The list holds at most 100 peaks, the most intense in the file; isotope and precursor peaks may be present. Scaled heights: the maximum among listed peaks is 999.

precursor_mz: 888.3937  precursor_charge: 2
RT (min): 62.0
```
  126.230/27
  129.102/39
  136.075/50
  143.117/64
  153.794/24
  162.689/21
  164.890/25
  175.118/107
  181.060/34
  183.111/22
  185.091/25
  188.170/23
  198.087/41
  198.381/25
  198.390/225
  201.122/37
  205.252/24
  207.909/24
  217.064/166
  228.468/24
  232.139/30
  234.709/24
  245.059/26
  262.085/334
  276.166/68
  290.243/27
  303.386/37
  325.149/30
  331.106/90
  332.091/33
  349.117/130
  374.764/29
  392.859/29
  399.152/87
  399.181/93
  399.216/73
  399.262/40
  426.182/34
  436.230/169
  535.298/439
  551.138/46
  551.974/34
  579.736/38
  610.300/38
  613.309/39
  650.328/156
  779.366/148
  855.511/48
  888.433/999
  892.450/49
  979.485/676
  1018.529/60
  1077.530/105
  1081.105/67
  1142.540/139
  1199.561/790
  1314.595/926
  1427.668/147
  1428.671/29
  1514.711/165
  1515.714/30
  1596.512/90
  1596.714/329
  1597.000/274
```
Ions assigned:
ion	m/z
y1 +R	175.118
y2 +G	232.139
y4 +GF	436.230
y5 +V	535.298
y6 +D	650.328
y7 +E	779.366
y8 +I	892.450
y9 +S	979.485
y10 +Y	1142.540
y11 +G	1199.561
y12 +D	1314.595
y13 +I	1427.668
y14 +S	1514.711
b2 +M[Oxidation]N	262.085
b3 +S	349.117
b2-CH4SO	198.087
b2-NH3	245.059
b3-H2O	331.106
b3-NH3	332.091
int. SI-H2O	183.111
int. SI	201.122
immonium Y	136.075
y13+i	1428.671
y14+i	1515.714
Potential peptides:
1) M[Oxidation]NSIDGYSIEDVGFGR 99%
Mass error: -5.8 ppm
Bond coverage: 13 of 15
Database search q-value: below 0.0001
Measured neutral mass: 1774.773 Da
Residues the ladder does not order: M1-N2, G13-F14

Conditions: The specimen is from Schistosoma mansoni. Sample details: material: esophageal fragment of adult worm; time: adult, 45 days after mouse infection. Enzymatic digestion was performed using trypsin. The spectra were recorded on Q Exactive HF.